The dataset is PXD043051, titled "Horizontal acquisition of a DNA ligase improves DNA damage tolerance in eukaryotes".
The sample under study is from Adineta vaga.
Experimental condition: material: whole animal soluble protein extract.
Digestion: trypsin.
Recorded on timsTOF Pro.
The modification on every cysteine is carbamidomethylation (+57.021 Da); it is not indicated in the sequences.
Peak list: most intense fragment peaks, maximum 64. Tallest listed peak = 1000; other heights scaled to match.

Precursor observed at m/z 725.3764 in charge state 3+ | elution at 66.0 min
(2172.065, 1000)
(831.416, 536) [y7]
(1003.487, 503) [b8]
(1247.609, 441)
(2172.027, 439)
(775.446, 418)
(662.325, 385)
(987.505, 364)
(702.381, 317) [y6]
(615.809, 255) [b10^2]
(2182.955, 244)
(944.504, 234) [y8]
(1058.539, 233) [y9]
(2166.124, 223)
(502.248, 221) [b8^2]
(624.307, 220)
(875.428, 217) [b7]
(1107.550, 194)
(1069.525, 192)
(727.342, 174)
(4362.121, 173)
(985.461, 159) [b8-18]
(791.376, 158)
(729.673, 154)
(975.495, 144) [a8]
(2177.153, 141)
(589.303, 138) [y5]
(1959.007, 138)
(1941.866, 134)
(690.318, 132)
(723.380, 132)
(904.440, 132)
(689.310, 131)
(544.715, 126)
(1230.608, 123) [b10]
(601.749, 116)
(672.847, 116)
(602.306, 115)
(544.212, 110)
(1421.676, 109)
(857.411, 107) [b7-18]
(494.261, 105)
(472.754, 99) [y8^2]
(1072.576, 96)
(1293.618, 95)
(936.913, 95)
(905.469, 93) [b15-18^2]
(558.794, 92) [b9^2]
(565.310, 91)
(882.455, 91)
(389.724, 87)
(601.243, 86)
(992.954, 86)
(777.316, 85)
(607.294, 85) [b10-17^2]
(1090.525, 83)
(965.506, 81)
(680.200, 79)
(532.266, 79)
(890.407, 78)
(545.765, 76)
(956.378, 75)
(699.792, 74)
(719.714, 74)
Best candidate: LIDRDFDQLNIEINQAEK
Confidence: 90%
Elemental formula: C94H152N26O33
Calculated mass: 2173.1015 Da
Backbone bonds with an ion: 7 of 17